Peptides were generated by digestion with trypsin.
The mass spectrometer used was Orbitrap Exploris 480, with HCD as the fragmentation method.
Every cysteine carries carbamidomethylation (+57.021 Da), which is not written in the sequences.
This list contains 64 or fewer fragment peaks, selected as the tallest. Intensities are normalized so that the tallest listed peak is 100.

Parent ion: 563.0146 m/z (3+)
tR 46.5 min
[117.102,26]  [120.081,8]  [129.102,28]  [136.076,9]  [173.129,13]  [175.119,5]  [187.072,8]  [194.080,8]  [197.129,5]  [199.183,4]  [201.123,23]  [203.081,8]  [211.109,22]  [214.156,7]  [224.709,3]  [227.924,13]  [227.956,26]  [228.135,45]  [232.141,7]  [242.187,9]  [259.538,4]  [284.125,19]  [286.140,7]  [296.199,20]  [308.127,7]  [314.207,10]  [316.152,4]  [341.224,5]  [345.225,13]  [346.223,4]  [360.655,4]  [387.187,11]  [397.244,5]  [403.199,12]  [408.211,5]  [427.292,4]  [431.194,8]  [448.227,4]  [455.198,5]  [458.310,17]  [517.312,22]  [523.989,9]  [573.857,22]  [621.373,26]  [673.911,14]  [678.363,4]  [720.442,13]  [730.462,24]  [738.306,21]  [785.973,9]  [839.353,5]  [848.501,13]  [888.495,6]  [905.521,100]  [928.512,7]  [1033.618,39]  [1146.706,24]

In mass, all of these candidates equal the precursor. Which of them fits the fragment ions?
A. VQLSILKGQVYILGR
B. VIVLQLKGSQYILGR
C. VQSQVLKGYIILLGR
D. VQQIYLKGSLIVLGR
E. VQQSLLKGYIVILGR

Answer A: VQLSILKGQVYILGR.

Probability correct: 99%
Annotated peaks:
y1 +R: 175.119
y2 +G: 232.141
y3 +L: 345.225
y4 +I: 458.310
y5 +Y: 621.373
y6 +V: 720.442
y7 +Q: 848.501
y8 +G: 905.521
y9 +K: 1033.618
y9^2: 517.312
y10 +L: 1146.706
y10^2: 573.857
y12^2 +SI: 673.911
y13^2 +L: 730.462
b2 +VQ: 228.135
y8-NH3: 888.495
y14-NH3^2: 785.973
b2-NH3: 211.109
internal-LS-CO: 173.129
internal-LS: 201.123
internal-LK: 242.187
internal-LSI-H2O: 296.199
internal-LSI: 314.207
internal-LSIL: 427.292
imm(Y): 136.076